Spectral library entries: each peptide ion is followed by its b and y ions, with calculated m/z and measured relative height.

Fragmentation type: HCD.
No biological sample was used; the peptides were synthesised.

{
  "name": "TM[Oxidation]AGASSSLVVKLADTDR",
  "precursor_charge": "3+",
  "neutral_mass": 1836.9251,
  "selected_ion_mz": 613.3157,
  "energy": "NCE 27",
  "mzs": [175.1190, 249.0903, 320.1275, 377.1489, 391.1936, 409.7220, 448.1860, 459.2562, 506.2205, 508.7904, 565.3324, 577.2576, 608.8484, 631.3447, 652.3644, 666.8632, 690.3417, 695.8804, 709.2821, 724.3767, 731.3990, 759.9097, 795.4283, 818.4366, 822.3662, 832.4140, 868.9460, 917.5051, 921.4346, 1016.5735, 1020.5031, 1129.6576, 1216.6896, 1390.7537],
  "intensities": [5, 26, 8, 1, 7, 2, 2, 3, 2, 1, 1, 6, 2, 1, 5, 1, 11, 16, 1, 2, 10, 41, 100, 7, 1, 1, 3, 6, 1, 3, 1, 1, 1, 1],
  "annotation": ["y1", "b2", "b3", "b4", "y3", "y7++", "b5", "y8++", "y4", "y9++", "y10++", "y5", "y11++", "b13++", "y12++", "b14++", "y6", "y13++", "b8", "b15++", "y14++", "y15++", "y16++", "y7", "b9", "b17++", "y17++", "y8", "b10", "y9", "b11", "y10", "y11", "y13"]
}

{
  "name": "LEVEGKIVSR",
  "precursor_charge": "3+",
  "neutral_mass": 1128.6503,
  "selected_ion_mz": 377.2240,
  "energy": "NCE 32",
  "mzs": [175.1190, 243.1339, 262.1510, 301.7029, 330.2136, 342.2024, 361.2194, 385.2263, 394.7349, 444.2691, 474.3035, 508.7904, 602.3984, 656.3614, 659.4199, 788.4625, 887.5309],
  "intensities": [49, 29, 35, 7, 20, 2, 77, 3, 21, 20, 100, 14, 17, 3, 92, 63, 3],
  "annotation": ["y1", "b2", "y2", "y5++", "y6++", "b3", "y3", "b7++", "y7++", "y8++", "y4", "y9++", "y5", "b6", "y6", "y7", "y8"]
}

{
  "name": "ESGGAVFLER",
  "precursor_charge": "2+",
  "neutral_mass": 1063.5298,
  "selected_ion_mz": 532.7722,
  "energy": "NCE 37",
  "mzs": [175.1190, 217.0819, 274.1034, 304.1616, 331.1248, 332.1949, 402.1619, 417.2456, 501.2303, 564.3140, 663.3824, 734.4196, 791.4410, 848.4625, 935.4945],
  "intensities": [29, 4, 1, 13, 1, 1, 2, 29, 1, 100, 52, 15, 12, 33, 8],
  "annotation": ["y1", "b2", "b3", "y2", "b4", "y5++", "b5", "y3", "b6", "y4", "y5", "y6", "y7", "y8", "y9"]
}